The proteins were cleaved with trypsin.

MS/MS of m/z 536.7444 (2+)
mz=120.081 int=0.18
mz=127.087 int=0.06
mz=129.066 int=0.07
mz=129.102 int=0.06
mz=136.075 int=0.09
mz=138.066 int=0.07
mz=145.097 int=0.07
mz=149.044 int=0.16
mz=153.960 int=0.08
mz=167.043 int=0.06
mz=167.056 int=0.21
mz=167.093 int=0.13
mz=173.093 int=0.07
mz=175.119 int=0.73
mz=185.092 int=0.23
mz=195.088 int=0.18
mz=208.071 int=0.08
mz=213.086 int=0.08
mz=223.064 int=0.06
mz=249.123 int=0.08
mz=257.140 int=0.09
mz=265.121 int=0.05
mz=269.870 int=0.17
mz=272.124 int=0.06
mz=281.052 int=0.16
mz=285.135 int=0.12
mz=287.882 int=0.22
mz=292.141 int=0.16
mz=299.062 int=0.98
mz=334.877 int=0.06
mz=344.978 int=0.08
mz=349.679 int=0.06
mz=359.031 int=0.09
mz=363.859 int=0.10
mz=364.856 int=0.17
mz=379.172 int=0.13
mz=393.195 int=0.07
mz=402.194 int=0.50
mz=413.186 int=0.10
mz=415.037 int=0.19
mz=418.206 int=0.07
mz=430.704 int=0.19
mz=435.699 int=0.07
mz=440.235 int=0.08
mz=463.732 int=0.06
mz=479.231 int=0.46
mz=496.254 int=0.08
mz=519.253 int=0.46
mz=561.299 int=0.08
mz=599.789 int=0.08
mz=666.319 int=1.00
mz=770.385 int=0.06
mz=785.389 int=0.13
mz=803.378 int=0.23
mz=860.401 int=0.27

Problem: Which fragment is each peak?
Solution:
175.119,y1
418.206,y3
519.253,y4
666.319,y5
803.378,y6
402.194,y6++
860.401,y7
430.704,y7++
479.231,y8++
213.086,b2
185.092,a2
167.093,int GH-CO
195.088,int GH
249.123,int FT
257.140,int HF-CO
285.135,int HF
292.141,int PGH
120.081,imm. F

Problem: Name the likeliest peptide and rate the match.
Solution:
#1 DPGHFTQDR (confident, 99%)